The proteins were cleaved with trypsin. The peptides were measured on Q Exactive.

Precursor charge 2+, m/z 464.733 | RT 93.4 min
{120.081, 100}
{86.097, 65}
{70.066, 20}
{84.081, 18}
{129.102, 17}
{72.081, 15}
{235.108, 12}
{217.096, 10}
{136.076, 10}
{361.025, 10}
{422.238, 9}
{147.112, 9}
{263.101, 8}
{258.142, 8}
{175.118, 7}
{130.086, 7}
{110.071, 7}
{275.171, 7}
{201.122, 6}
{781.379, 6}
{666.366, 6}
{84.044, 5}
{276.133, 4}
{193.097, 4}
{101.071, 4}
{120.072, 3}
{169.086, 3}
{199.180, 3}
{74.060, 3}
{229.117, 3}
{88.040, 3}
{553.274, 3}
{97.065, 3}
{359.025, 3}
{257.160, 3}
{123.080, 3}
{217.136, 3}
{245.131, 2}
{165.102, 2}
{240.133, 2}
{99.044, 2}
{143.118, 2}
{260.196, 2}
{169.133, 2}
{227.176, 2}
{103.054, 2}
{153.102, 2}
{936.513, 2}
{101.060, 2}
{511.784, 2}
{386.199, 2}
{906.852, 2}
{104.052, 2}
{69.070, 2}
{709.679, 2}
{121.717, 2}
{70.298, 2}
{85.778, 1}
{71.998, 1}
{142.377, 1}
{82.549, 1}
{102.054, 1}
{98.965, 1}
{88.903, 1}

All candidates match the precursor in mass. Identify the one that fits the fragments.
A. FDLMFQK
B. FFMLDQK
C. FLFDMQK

A, FDLMFQK. Matched b and y ions by option: 7 for A, 3 for B and 3 for C.

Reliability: very strong, 99%
Labelled peaks: imm(Q-NH3) = 84.044 | imm(K-NH3) = 84.081 | imm(L/I) = 86.097 | imm(D) = 88.040 | imm(Q) = 101.071 | imm(M) = 104.052 | imm(F) = 120.081 | y1-H2O = 129.102 | y1-NH3 = 130.086 | y1 = 147.112 | int(DL-CO) = 201.122 | int(LM-CO) = 217.136 | int(DL) = 229.117 | a2 = 235.108 | int(LM) = 245.131 | y2-H2O = 257.160 | y2-NH3 = 258.142 | b2 = 263.101 | y2 = 275.171 | int(FQ) = 276.133 | y3 = 422.238 | y4 = 553.274 | y5 = 666.366 | y6 = 781.379